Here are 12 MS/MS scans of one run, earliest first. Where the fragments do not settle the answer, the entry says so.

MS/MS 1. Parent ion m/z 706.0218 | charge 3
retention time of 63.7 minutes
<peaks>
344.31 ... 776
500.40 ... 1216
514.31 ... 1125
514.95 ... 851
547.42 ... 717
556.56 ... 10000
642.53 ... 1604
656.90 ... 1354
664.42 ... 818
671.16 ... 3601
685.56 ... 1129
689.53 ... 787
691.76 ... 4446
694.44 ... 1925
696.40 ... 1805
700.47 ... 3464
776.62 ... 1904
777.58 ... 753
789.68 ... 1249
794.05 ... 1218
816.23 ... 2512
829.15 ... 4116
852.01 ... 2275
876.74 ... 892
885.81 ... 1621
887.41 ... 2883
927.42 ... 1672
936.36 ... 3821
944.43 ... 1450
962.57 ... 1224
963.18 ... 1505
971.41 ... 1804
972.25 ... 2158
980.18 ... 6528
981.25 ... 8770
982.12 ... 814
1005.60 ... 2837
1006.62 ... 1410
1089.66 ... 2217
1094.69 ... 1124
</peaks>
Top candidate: (tmt)-NAAGVFSEPSESTGAITAR, carrying a sodium ion in place of a proton (+21.982 Da) at an undetermined site [0.90]
Organism: Mus musculus
Peak labels:
<peaks>
344.31 ... 776 "b1"
500.40 ... 1216 "none"
514.31 ... 1125 "y5-NH3"
514.95 ... 851 "none"
547.42 ... 717 "y11-H2O²⁺"
556.56 ... 10000 "y11²⁺"
642.53 ... 1604 "b5"
656.90 ... 1354 "none"
664.42 ... 818 "y13²⁺"
671.16 ... 3601 "b11²⁺"
685.56 ... 1129 "none"
689.53 ... 787 "y7"
691.76 ... 4446 "none"
694.44 ... 1925 "none"
696.40 ... 1805 "none"
700.47 ... 3464 "prec-H2O³⁺"
776.62 ... 1904 "y8"
777.58 ... 753 "y8 M+1"
789.68 ... 1249 "b6"
794.05 ... 1218 "none"
816.23 ... 2512 "y16²⁺"
829.15 ... 4116 "b15²⁺"
852.01 ... 2275 "none"
876.74 ... 892 "b7 or b16-H2O²⁺"
885.81 ... 1621 "b16²⁺"
887.41 ... 2883 "y18²⁺"
927.42 ... 1672 "y9"
936.36 ... 3821 "b17²⁺"
944.43 ... 1450 "none"
962.57 ... 1224 "b18-H2O²⁺"
963.18 ... 1505 "none"
971.41 ... 1804 "none"
972.25 ... 2158 "none"
980.18 ... 6528 "none"
981.25 ... 8770 "none"
982.12 ... 814 "none"
1005.60 ... 2837 "b8"
1006.62 ... 1410 "b8 M+1"
1089.66 ... 2217 "none"
1094.69 ... 1124 "none"
</peaks>

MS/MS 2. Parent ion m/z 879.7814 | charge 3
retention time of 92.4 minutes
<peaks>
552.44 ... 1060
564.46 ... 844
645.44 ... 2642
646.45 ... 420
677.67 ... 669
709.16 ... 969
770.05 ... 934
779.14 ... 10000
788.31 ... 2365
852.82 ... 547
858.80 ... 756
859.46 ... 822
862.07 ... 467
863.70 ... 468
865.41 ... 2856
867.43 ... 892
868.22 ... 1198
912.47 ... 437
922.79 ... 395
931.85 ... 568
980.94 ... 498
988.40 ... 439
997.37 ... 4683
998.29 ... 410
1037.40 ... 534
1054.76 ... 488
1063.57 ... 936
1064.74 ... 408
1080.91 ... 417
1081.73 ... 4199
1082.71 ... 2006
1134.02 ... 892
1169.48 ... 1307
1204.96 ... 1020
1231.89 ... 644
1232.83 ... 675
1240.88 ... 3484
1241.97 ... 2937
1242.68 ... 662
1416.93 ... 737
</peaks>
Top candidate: (tmt)-AASADSTTEGTPTDGFTVLSTK(tmt), carrying a sodium ion in place of a proton (+21.982 Da) at an undetermined site [0.40]
Peak labels:
<peaks>
552.44 ... 1060 "none"
564.46 ... 844 "y3"
645.44 ... 2642 "b5"
646.45 ... 420 "b5 M+1"
677.67 ... 669 "y4"
709.16 ... 969 "y11²⁺"
770.05 ... 934 "b14-H2O²⁺"
779.14 ... 10000 "b14²⁺"
788.31 ... 2365 "y13²⁺"
852.82 ... 547 "y14²⁺"
858.80 ... 756 "none"
859.46 ... 822 "none"
862.07 ... 467 "none"
863.70 ... 468 "none"
865.41 ... 2856 "none"
867.43 ... 892 "none"
868.22 ... 1198 "none"
912.47 ... 437 "none"
922.79 ... 395 "none"
931.85 ... 568 "none"
980.94 ... 498 "b18²⁺"
988.40 ... 439 "none"
997.37 ... 4683 "y17²⁺"
998.29 ... 410 "none"
1037.40 ... 534 "none"
1054.76 ... 488 "y18²⁺"
1063.57 ... 936 "b9"
1064.74 ... 408 "none"
1080.91 ... 417 "none"
1081.73 ... 4199 "y8"
1082.71 ... 2006 "y8 M+1"
1134.02 ... 892 "y20²⁺"
1169.48 ... 1307 "y21²⁺"
1204.96 ... 1020 "none"
1231.89 ... 644 "none"
1232.83 ... 675 "none"
1240.88 ... 3484 "none"
1241.97 ... 2937 "none"
1242.68 ... 662 "none"
1416.93 ... 737 "y11"
</peaks>

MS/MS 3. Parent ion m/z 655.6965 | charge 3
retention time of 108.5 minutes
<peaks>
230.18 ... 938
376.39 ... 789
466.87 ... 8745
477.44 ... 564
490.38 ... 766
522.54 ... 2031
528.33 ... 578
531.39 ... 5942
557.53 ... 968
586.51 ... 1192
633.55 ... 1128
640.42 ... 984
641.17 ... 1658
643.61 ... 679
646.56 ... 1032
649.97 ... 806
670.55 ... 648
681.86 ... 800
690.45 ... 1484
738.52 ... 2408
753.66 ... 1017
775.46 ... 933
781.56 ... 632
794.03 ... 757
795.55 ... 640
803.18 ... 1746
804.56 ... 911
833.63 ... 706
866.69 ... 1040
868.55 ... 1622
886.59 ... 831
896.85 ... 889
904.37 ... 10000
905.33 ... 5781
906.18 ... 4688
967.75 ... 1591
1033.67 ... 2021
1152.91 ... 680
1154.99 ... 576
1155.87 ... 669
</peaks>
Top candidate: no confident match

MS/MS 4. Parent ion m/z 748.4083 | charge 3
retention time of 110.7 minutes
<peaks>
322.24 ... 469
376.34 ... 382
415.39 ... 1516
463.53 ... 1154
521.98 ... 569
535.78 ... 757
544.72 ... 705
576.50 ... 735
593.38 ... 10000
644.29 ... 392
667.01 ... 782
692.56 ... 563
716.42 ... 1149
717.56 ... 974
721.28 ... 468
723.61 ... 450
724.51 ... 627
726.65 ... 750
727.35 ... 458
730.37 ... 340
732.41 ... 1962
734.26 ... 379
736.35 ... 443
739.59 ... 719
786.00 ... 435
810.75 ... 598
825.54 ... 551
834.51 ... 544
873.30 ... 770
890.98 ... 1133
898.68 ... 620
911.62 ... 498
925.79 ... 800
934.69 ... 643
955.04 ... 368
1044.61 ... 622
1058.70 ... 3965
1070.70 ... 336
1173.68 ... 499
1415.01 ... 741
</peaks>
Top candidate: (tmt)-QREADIQN(deam)FTSFISK(tmt) [0.98]
Chemical formula: C94[13C]8H161N23[15N]2O31; Intensity explained: 59%; Bonds covered: 9 of 14; Organism: Mus musculus
Peak labels:
<peaks>
322.24 ... 469 "none"
376.34 ... 382 "y1"
415.39 ... 1516 "b5²⁺"
463.53 ... 1154 "y2"
521.98 ... 569 "none"
535.78 ... 757 "none"
544.72 ... 705 "none"
576.50 ... 735 "y3"
593.38 ... 10000 "b8²⁺"
644.29 ... 392 "none"
667.01 ... 782 "b9²⁺"
692.56 ... 563 "none"
716.42 ... 1149 "none"
717.56 ... 974 "none"
721.28 ... 468 "none"
723.61 ... 450 "y4"
724.51 ... 627 "none"
726.65 ... 750 "none"
727.35 ... 458 "none"
730.37 ... 340 "none"
732.41 ... 1962 "none"
734.26 ... 379 "none"
736.35 ... 443 "none"
739.59 ... 719 "none"
786.00 ... 435 "none"
810.75 ... 598 "y5"
825.54 ... 551 "none"
834.51 ... 544 "b12²⁺"
873.30 ... 770 "none"
890.98 ... 1133 "b13²⁺"
898.68 ... 620 "none"
911.62 ... 498 "y6"
925.79 ... 800 "none"
934.69 ... 643 "none"
955.04 ... 368 "none"
1044.61 ... 622 "none"
1058.70 ... 3965 "y7"
1070.70 ... 336 "b7"
1173.68 ... 499 "y8"
1415.01 ... 741 "y10"
</peaks>

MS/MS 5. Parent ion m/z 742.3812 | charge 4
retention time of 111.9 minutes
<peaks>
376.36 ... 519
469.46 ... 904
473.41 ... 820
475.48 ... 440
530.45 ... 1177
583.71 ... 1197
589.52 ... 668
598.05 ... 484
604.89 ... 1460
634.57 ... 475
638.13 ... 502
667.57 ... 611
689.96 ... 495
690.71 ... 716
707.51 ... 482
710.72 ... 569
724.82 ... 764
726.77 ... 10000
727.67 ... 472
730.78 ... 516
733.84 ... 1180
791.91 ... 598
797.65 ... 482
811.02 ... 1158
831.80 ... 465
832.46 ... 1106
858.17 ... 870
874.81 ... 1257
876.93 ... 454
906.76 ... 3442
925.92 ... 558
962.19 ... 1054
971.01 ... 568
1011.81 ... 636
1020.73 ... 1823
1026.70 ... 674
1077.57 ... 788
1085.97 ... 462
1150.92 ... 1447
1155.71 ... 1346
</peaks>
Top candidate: (tmt)-YQLYTGAEPTTSEFTVLM(ox)HGPK(tmt) with a sodium ion in place of a proton (+21.982 Da) (unlocalised) [0.90]
Organism: Mus musculus
Peak labels:
<peaks>
376.36 ... 519 "y1"
469.46 ... 904 "none"
473.41 ... 820 "y2"
475.48 ... 440 "none"
530.45 ... 1177 "y3"
583.71 ... 1197 "none"
589.52 ... 668 "none"
598.05 ... 484 "none"
604.89 ... 1460 "y14³⁺"
634.57 ... 475 "b3"
638.13 ... 502 "y9²⁺"
667.57 ... 611 "y4"
689.96 ... 495 "none"
690.71 ... 716 "none"
707.51 ... 482 "none"
710.72 ... 569 "none"
724.82 ... 764 "none"
726.77 ... 10000 "none"
727.67 ... 472 "none"
730.78 ... 516 "none"
733.84 ... 1180 "none"
791.91 ... 598 "none"
797.65 ... 482 "none"
811.02 ... 1158 "none"
831.80 ... 465 "none"
832.46 ... 1106 "none"
858.17 ... 870 "y13²⁺"
874.81 ... 1257 "none"
876.93 ... 454 "none"
906.76 ... 3442 "y14²⁺"
925.92 ... 558 "none"
962.19 ... 1054 "b15-H2O²⁺ or y15-H2O²⁺"
971.01 ... 568 "none"
1011.81 ... 636 "none"
1020.73 ... 1823 "b16²⁺"
1026.70 ... 674 "none"
1077.57 ... 788 "none"
1085.97 ... 462 "none"
1150.92 ... 1447 "b18²⁺"
1155.71 ... 1346 "b8"
</peaks>

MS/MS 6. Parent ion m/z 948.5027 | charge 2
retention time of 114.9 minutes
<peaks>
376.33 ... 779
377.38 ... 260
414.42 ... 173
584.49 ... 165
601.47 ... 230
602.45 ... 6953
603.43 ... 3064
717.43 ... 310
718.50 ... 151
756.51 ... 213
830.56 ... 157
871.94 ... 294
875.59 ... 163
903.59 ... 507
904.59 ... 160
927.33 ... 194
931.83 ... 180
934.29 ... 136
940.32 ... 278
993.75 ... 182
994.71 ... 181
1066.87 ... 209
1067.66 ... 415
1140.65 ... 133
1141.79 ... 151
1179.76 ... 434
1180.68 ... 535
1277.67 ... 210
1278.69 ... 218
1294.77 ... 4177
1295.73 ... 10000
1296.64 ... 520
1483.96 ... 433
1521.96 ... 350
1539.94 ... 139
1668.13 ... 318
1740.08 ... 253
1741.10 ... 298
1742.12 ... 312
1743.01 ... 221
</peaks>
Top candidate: (tmt)-PSPNMFYIDPEK(tmt) [0.99]
Chemical formula: C82[13C]8H136N16[15N]2O24S; Intensity explained: 52%; Bonds covered: 7 of 11
Peak labels:
<peaks>
376.33 ... 779 "y1"
377.38 ... 260 "y1 M+1"
414.42 ... 173 "b2"
584.49 ... 165 "y3-H2O"
601.47 ... 230 "none"
602.45 ... 6953 "y3"
603.43 ... 3064 "y3 M+1"
717.43 ... 310 "y4"
718.50 ... 151 "y4 M+1"
756.51 ... 213 "b5"
830.56 ... 157 "y5"
871.94 ... 294 "none"
875.59 ... 163 "none"
903.59 ... 507 "b6"
904.59 ... 160 "b6 M+1"
927.33 ... 194 "none"
931.83 ... 180 "none"
934.29 ... 136 "none"
940.32 ... 278 "none"
993.75 ... 182 "none"
994.71 ... 181 "none"
1066.87 ... 209 "none"
1067.66 ... 415 "none"
1140.65 ... 133 "none"
1141.79 ... 151 "none"
1179.76 ... 434 "b8"
1180.68 ... 535 "none"
1277.67 ... 210 "b9-NH3"
1278.69 ... 218 "none"
1294.77 ... 4177 "b9"
1295.73 ... 10000 "none"
1296.64 ... 520 "none"
1483.96 ... 433 "none"
1521.96 ... 350 "none"
1539.94 ... 139 "none"
1668.13 ... 318 "none"
1740.08 ... 253 "none"
1741.10 ... 298 "none"
1742.12 ... 312 "none"
1743.01 ... 221 "none"
</peaks>

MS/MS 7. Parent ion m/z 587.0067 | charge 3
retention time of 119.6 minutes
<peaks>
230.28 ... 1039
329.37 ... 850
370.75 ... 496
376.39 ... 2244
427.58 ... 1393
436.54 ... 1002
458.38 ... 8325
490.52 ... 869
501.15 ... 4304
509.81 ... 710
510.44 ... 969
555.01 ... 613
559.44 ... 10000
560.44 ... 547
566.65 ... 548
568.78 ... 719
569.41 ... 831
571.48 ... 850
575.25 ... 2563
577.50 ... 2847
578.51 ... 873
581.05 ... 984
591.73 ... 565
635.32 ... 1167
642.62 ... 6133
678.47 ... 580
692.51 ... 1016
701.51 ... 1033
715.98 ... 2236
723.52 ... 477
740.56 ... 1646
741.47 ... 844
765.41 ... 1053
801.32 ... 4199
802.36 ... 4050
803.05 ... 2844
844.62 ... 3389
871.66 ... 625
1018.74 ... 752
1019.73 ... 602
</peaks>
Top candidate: unknown

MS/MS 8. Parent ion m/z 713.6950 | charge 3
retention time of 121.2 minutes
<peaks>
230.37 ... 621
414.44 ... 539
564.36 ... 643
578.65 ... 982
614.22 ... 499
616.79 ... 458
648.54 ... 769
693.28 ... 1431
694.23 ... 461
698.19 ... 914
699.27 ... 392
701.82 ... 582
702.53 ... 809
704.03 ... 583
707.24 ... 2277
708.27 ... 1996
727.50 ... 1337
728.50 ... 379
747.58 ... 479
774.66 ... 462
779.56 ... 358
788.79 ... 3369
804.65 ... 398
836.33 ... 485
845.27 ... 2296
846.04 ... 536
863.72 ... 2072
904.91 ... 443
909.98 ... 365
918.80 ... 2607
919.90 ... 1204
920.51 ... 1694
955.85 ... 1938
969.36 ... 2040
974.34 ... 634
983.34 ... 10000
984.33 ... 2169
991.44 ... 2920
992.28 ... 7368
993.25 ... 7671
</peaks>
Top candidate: no peptide assigned

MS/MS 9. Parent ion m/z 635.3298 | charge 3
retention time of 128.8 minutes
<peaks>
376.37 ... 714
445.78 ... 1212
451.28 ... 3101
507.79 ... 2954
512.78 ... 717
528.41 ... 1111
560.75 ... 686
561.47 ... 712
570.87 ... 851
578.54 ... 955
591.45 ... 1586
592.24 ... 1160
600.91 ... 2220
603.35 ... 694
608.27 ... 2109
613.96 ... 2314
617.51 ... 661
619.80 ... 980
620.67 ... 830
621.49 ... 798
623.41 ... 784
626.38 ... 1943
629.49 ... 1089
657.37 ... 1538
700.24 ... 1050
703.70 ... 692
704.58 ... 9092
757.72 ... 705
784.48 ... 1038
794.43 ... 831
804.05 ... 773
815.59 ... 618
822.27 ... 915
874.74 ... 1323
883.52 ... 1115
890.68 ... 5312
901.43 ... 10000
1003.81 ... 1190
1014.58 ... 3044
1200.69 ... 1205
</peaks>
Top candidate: (tmt)-TFLIWIN(deam)EEDHTR [0.75]
Peak labels:
<peaks>
376.37 ... 714 "none"
445.78 ... 1212 "none"
451.28 ... 3101 "y7²⁺"
507.79 ... 2954 "y8²⁺"
512.78 ... 717 "none"
528.41 ... 1111 "y4"
560.75 ... 686 "none"
561.47 ... 712 "none"
570.87 ... 851 "none"
578.54 ... 955 "none"
591.45 ... 1586 "b3"
592.24 ... 1160 "none"
600.91 ... 2220 "y9²⁺"
603.35 ... 694 "none"
608.27 ... 2109 "none"
613.96 ... 2314 "none"
617.51 ... 661 "none"
619.80 ... 980 "none"
620.67 ... 830 "none"
621.49 ... 798 "none"
623.41 ... 784 "none"
626.38 ... 1943 "none"
629.49 ... 1089 "prec-H2O³⁺"
657.37 ... 1538 "y5"
700.24 ... 1050 "none"
703.70 ... 692 "none"
704.58 ... 9092 "b4"
757.72 ... 705 "none"
784.48 ... 1038 "none"
794.43 ... 831 "none"
804.05 ... 773 "none"
815.59 ... 618 "none"
822.27 ... 915 "none"
874.74 ... 1323 "none"
883.52 ... 1115 "none"
890.68 ... 5312 "b5"
901.43 ... 10000 "y7"
1003.81 ... 1190 "b6"
1014.58 ... 3044 "y8"
1200.69 ... 1205 "y9"
</peaks>

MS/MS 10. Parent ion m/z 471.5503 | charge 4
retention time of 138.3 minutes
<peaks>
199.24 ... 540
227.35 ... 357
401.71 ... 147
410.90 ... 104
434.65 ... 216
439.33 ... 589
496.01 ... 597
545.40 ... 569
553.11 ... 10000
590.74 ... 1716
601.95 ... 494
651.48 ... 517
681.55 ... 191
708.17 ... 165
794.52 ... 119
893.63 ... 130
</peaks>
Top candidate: LLGNAIVIVLGHHLGK(tmt) [0.99]
Chemical formula: C85[13C]4H152N23[15N]O20; Intensity explained: 94%; Bonds covered: 7 of 15
Peak labels:
<peaks>
199.24 ... 540 "a2"
227.35 ... 357 "b2"
401.71 ... 147 "none"
410.90 ... 104 "none"
434.65 ... 216 "y10³⁺"
439.33 ... 589 "y6²⁺"
496.01 ... 597 "none"
545.40 ... 569 "y8²⁺"
553.11 ... 10000 "y14³⁺"
590.74 ... 1716 "y15³⁺"
601.95 ... 494 "y9²⁺"
651.48 ... 517 "y10²⁺"
681.55 ... 191 "b7"
708.17 ... 165 "none"
794.52 ... 119 "b8"
893.63 ... 130 "b9"
</peaks>

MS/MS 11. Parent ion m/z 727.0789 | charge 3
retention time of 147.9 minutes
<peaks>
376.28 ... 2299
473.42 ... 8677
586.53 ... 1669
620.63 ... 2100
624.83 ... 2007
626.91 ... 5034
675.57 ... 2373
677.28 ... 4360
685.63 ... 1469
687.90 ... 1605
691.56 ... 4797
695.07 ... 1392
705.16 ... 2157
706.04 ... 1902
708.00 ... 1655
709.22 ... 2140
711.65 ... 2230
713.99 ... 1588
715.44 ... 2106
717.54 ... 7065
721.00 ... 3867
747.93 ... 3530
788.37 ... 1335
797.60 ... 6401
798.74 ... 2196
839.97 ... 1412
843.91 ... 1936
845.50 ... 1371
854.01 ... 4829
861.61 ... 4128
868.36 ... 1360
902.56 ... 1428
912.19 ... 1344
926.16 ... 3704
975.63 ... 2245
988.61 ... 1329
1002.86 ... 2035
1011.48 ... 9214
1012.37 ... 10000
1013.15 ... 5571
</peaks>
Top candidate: (tmt)-VEGSDITGIEEIVIPK(tmt) with a sodium ion in place of a proton (+21.982 Da); the site is not settled [0.90]
Organism: Mus musculus
Peak labels:
<peaks>
376.28 ... 2299 "y1"
473.42 ... 8677 "y2"
586.53 ... 1669 "y3"
620.63 ... 2100 "none"
624.83 ... 2007 "y9²⁺"
626.91 ... 5034 "b10²⁺"
675.57 ... 2373 "y10²⁺"
677.28 ... 4360 "none"
685.63 ... 1469 "y4"
687.90 ... 1605 "none"
691.56 ... 4797 "b11²⁺"
695.07 ... 1392 "none"
705.16 ... 2157 "none"
706.04 ... 1902 "none"
708.00 ... 1655 "none"
709.22 ... 2140 "none"
711.65 ... 2230 "none"
713.99 ... 1588 "none"
715.44 ... 2106 "none"
717.54 ... 7065 "b5"
721.00 ... 3867 "none"
747.93 ... 3530 "b12²⁺"
788.37 ... 1335 "none"
797.60 ... 6401 "b13²⁺"
798.74 ... 2196 "none"
839.97 ... 1412 "none"
843.91 ... 1936 "none"
845.50 ... 1371 "none"
854.01 ... 4829 "b14²⁺"
861.61 ... 4128 "y14²⁺"
868.36 ... 1360 "none"
902.56 ... 1428 "b15²⁺"
912.19 ... 1344 "none"
926.16 ... 3704 "y15²⁺"
975.63 ... 2245 "none"
988.61 ... 1329 "b8"
1002.86 ... 2035 "none"
1011.48 ... 9214 "none"
1012.37 ... 10000 "none"
1013.15 ... 5571 "none"
</peaks>

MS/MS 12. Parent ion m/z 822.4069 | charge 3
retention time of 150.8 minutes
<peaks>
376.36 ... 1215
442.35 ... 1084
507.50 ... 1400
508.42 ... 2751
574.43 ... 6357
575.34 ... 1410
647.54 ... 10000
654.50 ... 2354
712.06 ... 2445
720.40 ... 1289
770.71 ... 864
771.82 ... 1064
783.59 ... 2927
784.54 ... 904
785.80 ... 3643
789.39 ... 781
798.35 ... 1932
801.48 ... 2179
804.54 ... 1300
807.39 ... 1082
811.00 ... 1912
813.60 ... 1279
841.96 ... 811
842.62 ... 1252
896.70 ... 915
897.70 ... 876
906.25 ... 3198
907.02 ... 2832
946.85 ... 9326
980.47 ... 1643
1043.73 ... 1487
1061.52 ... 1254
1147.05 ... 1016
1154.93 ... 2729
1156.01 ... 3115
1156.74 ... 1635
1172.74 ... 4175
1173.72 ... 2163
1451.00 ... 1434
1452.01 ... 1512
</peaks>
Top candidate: (tmt)-NN(deam)DGRIDYDEFLEFMK(tmt) [0.75]; (tmt)-N(deam)NDGRIDYDEFLEFMK(tmt) [0.20]
Organism: Mus musculus
Peak labels (best match):
<peaks>
376.36 ... 1215 "y1"
442.35 ... 1084 "b2-NH3"
507.50 ... 1400 "y2"
508.42 ... 2751 "b7²⁺"
574.43 ... 6357 "b3"
575.34 ... 1410 "b3 M+1"
647.54 ... 10000 "b9²⁺"
654.50 ... 2354 "y3"
712.06 ... 2445 "b10²⁺"
720.40 ... 1289 "none"
770.71 ... 864 "none"
771.82 ... 1064 "none"
783.59 ... 2927 "y4"
784.54 ... 904 "y4 M+1"
785.80 ... 3643 "b11²⁺"
789.39 ... 781 "none"
798.35 ... 1932 "none"
801.48 ... 2179 "none"
804.54 ... 1300 "none"
807.39 ... 1082 "none"
811.00 ... 1912 "none"
813.60 ... 1279 "none"
841.96 ... 811 "b12²⁺"
842.62 ... 1252 "none"
896.70 ... 915 "y5"
897.70 ... 876 "none"
906.25 ... 3198 "b13²⁺"
907.02 ... 2832 "none"
946.85 ... 9326 "y13²⁺"
980.47 ... 1643 "none"
1043.73 ... 1487 "y6"
1061.52 ... 1254 "y15²⁺"
1147.05 ... 1016 "none"
1154.93 ... 2729 "none"
1156.01 ... 3115 "none"
1156.74 ... 1635 "none"
1172.74 ... 4175 "y7"
1173.72 ... 2163 "y7 M+1"
1451.00 ... 1434 "y9"
1452.01 ... 1512 "y9 M+1"
</peaks>

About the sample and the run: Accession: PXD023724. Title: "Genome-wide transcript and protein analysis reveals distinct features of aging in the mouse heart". This one is from Mus musculus. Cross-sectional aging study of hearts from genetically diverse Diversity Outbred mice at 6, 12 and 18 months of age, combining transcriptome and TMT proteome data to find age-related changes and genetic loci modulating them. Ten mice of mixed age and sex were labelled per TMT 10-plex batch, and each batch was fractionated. Conditions of this sample: strain: Diversity Outbred; material: heart; mixed in run: 10 mice of ages 6, 12 and 18 months, both sexes. Proteolytic enzyme: trypsin. The fragmentation method was CID, and the measurements were made on Orbitrap Fusion. Expect fragment mass errors of up to 0.5 m/z.